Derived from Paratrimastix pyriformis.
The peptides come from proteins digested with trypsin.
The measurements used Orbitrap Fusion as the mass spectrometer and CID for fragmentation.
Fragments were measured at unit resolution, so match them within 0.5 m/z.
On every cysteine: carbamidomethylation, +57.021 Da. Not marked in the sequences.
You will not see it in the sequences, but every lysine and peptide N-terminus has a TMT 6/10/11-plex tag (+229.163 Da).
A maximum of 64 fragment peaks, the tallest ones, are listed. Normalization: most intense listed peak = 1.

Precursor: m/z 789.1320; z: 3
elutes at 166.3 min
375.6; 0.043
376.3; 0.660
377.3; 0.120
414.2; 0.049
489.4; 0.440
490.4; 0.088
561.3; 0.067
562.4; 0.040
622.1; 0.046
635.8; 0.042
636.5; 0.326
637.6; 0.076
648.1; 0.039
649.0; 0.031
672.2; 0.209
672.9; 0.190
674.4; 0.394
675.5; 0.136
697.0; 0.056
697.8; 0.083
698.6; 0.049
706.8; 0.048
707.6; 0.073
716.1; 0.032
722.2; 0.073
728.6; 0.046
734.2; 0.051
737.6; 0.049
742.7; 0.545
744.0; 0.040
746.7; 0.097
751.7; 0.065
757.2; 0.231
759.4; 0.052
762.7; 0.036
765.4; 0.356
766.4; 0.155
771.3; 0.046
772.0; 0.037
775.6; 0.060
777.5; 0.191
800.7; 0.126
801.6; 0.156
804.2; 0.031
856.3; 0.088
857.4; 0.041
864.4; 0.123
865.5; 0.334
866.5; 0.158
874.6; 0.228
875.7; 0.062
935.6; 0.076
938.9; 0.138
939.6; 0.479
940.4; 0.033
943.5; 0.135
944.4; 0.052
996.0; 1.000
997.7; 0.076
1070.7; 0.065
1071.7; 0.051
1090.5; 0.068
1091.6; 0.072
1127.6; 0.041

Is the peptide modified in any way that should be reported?
Nope.

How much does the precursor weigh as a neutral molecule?
Computed: 2364.374 Da. Method: (m/z − 1.00728) × 3.

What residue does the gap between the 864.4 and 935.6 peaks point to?
The observed gap, 71.2, agrees with the residue mass of alanine (A), 71.0.

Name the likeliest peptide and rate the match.
ALFLISPVGDTSAVEFIK 99%

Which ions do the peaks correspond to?
376.3 is y1; 377.3 is y1 M+1; 489.4 is y2; 490.4 is y2 M+1; 561.3 is b3; 636.5 is y3; 637.6 is y3 M+1; 674.4 is b4; 675.5 is b4 M+1; 697.8 is y11 2+; 742.7 is b13-H2O 2+; 746.7 is y12 2+; 765.4 is y4; 766.4 is y4 M+1; 864.4 is y5; 865.5 is b15 2+; 874.6 is b6; 875.7 is b6 M+1; 935.6 is y6; 938.9 is b16 2+; 996.0 is b17 2+; 1070.7 is b8; 1071.7 is b8 M+1

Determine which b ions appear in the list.
b3, b4, b6, b8, b15, b16 and b17.

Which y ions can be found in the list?
y1, y2, y3, y4, y5, y6, y11 and y12.

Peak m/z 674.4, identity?
The ion observed at m/z 674.4 is b4. It represents the first 4 residues (ALFL), charge 1+.